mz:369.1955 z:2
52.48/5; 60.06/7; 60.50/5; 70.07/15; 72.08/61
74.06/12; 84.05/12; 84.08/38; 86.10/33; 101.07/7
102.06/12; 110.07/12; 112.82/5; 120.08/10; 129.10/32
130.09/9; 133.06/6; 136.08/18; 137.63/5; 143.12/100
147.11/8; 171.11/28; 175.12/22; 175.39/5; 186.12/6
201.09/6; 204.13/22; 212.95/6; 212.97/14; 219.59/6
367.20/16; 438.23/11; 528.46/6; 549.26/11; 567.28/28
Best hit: AVEAYGK (99%)
Modified residues: none; Formula: C33H52N8O11; Mass error: +1.2 ppm; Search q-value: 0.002; Organism: Bos taurus; Measured neutral mass: 736.376 Da
Peak annotations:
immonium V 72.08
immonium E-H2O 84.05
immonium K-NH3 84.08
immonium E 102.06
y1-H2O 129.10
y1-NH3 130.09
immonium Y 136.08
a2 143.12
y1 147.11
b2 171.11
y2-H2O 186.12
int(EA) 201.09
y2 204.13
y3 367.20
y4 438.23
y5-H2O 549.26
y5 567.28

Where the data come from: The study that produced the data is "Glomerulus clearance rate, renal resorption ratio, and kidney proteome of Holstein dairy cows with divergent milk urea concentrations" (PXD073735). The sample was prepared from Bos taurus. The sample: strain: German Holstein; material: kidney cortex and medulla; medium: total mixed ration, 15% crude protein. Proteins were subjected to digestion with trypsin. The instrument in this experiment was Q Exactive HF.